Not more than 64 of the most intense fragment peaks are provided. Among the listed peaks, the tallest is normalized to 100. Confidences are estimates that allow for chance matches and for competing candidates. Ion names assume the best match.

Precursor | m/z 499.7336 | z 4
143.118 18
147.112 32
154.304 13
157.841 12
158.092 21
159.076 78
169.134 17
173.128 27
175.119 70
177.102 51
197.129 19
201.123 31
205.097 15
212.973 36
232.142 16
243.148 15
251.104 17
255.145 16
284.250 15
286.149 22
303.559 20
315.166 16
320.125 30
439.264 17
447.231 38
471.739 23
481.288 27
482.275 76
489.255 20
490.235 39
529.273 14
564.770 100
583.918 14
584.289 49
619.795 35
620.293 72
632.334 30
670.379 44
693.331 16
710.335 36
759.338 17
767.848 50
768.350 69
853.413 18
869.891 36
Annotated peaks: 158.092 [y1-NH3]; 159.076 [b2]; 175.119 [y1]; 177.102 [internal GF-CO]; 205.097 [internal GF]; 286.149 [y2-NH3]; 315.166 [b4]; 320.125 [internal GFD]; 447.231 [y4]; 471.739 [y8++]; 564.770 [y10++]; 584.289 [y5]; 619.795 [y11-H2O++]; 620.293 [y11-NH3++]; 710.335 [y12++]; 759.338 [y13-NH3++]; 767.848 [y13++]; 768.350 [y13++ M+1]; 869.891 [y15++]
Candidate: SAVGFDYQGETEKHGSQR (prob. 99%)
PTMs: none; Chemical formula: C84H126N26O31; Theoretical neutral mass: 1994.9082 Da; Precursor mass error: -1.5 ppm; Explained intensity: 57%; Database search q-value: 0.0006; Protein match: Src substrate cortactin (CTTN, Q1RMR3); Position in protein: 172-189; Species: Bos taurus; Order taken from the database: S1-A2, Y7-Q8, G9-E10, T11-K13, G15-Q17

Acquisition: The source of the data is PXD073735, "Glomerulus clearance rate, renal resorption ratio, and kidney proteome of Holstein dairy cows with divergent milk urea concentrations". Organism(s): Bos taurus. Recorded for this sample: strain: German Holstein; material: kidney cortex and medulla; medium: total mixed ration, 15% crude protein. Proteolysis was carried out with trypsin. Spectra from Q Exactive HF.